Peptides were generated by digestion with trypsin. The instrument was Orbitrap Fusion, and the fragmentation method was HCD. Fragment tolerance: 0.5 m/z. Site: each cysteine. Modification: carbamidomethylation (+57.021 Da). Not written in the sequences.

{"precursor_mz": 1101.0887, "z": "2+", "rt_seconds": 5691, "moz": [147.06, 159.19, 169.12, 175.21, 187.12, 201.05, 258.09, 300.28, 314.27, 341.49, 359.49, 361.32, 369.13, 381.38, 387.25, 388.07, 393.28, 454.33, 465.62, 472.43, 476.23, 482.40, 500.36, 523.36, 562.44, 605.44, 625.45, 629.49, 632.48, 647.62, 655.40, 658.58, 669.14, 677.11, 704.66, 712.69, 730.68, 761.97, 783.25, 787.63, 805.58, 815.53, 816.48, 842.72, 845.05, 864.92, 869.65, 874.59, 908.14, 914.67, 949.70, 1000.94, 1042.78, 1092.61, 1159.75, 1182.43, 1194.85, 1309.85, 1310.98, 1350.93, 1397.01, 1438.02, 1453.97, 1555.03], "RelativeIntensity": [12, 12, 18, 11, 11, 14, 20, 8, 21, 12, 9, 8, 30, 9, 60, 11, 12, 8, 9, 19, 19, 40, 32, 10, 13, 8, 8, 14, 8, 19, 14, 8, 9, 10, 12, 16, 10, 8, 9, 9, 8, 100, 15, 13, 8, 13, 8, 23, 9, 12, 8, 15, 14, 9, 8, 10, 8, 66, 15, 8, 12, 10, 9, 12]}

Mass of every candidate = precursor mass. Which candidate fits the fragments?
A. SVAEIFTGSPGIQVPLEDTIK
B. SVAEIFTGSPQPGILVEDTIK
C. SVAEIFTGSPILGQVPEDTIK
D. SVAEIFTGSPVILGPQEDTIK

Final answer: A, SVAEIFTGSPGIQVPLEDTIK. Matched b and y ions by option: 20 for A, 17 for B, 16 for C and 17 for D.

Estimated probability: 99%
Matched peaks: 815.53 is y7 | 1309.85 is y12 | 387.25 is b4 | 482.40 is b5-H2O | 500.36 is b5 | 369.13 is b4-H2O | 874.59 is b9-H2O | 258.09 is b3 | 476.23 is y4 | 472.43 is a5 | 647.62 is b6 | 169.12 is b2-H2O | 1310.98 is y12 isotope | 816.48 is y7 isotope | 655.40 is y12++ | 1042.78 is y9 | 629.49 is b6-H2O | 159.19 is a2 | 1397.01 is y13 | 914.67 is y8 | 1555.03 is y15 | 147.06 is y1 | 187.12 is b2 | 388.07 is b4 isotope | 908.14 is y17++ | 1453.97 is y14 | 787.63 is b8-H2O | 605.44 is y5 | 361.32 is y3 | 805.58 is b8 | 1194.85 is y11-H2O | 1159.75 is b12